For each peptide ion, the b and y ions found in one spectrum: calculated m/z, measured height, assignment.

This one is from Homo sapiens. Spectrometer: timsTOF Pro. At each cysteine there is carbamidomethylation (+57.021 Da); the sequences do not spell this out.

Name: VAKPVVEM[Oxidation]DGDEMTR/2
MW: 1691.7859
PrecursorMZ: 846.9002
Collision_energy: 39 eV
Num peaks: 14
299.2078 97 b3
407.2071 51 y3
495.3289 100 b5
536.2497 66 y4
594.3973 46 b6
651.2767 94 y5
708.2981 85 y6
823.3251 59 y7
985.5023 77 b9
1099.4031 95 y9
1157.5507 78 b11
1198.4714 77 y10
1297.5399 36 y11
1394.5927 83 y12

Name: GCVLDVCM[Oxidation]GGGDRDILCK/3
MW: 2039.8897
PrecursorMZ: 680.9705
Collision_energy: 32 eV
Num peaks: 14
307.1435 59 y2
317.1278 70 b3
533.3116 48 y4
699.3021 100 y12^2
748.8364 55 y13^2
804.4396 42 y6
806.3499 54 y14^2
862.8918 49 y15^2
912.4261 47 y16^2
951.3733 63 b8
1033.5095 23 y9
1090.5310 36 y10
1237.5664 22 y11
1397.5970 36 y12

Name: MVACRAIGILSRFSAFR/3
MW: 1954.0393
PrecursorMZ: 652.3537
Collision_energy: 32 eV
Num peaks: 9
401.7068 100 b7^2
689.3221 46 b6
802.4062 68 b7
859.4277 97 b8
870.4581 75 y7
972.5118 54 b9
983.5421 61 y8
1085.5958 48 b10
1096.6262 33 y9

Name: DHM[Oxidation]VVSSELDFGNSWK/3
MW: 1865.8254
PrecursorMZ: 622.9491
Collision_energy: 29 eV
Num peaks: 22
400.1285 41 b3
420.2242 74 y3
427.1956 7 y7^2
451.1896 97 b8^2
499.1970 72 b4
507.7317 93 b9^2
534.2671 60 y4
565.2451 15 b10^2
591.2885 49 y5
598.2654 72 b5
667.2901 46 b12^2
685.2974 45 b6
738.3569 35 y6
772.3294 97 b7
853.3839 54 y7
876.4065 60 y15^2
901.3720 100 b8
966.4680 66 y8
1014.4561 78 b9
1095.5105 13 y9
1129.4830 51 b10
1269.5746 8 y11

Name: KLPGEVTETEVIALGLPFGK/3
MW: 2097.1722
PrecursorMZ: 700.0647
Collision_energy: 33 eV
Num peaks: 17
351.2027 48 y3
448.2554 75 y4
458.2867 63 y9^2
561.3395 20 y5
592.3139 100 b11^2
618.3610 49 y6
624.3715 51 b6
648.8559 84 b12^2
725.4192 9 b7
731.4451 45 y7
802.4822 39 y8
854.4618 63 b8
915.5662 79 y9
929.0038 25 y18^2
955.5095 39 b9
1084.5521 52 b10
1183.6205 65 b11

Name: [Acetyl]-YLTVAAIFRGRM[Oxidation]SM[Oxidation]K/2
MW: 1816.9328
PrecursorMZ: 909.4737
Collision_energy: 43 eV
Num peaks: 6
661.3555 78 b6
774.4396 100 b7
897.4393 73 y7
921.5081 62 b8
1044.5077 40 y8
1157.5918 45 y9

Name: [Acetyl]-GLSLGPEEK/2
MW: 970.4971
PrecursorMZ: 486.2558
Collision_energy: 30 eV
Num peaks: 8
276.1554 40 y2
405.1980 31 y3
470.2609 23 b5
502.2508 100 y4
559.2722 39 y5
567.3137 46 b6
672.3563 35 y6
759.3883 22 y7

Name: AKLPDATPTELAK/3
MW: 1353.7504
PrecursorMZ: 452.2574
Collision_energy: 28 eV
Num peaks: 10
200.1394 42 b2
331.2340 43 y3
460.2766 35 y4
521.7744 48 y10^2
525.3031 27 b5
561.3243 45 y5
596.3402 31 b6
658.3770 100 y6
697.3879 39 b7
830.4618 16 y8

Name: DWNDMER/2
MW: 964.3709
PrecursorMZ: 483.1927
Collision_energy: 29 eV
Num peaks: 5
302.1135 17 b2
304.1616 39 y2
435.2020 33 y3
550.2289 44 y4
664.2719 100 y5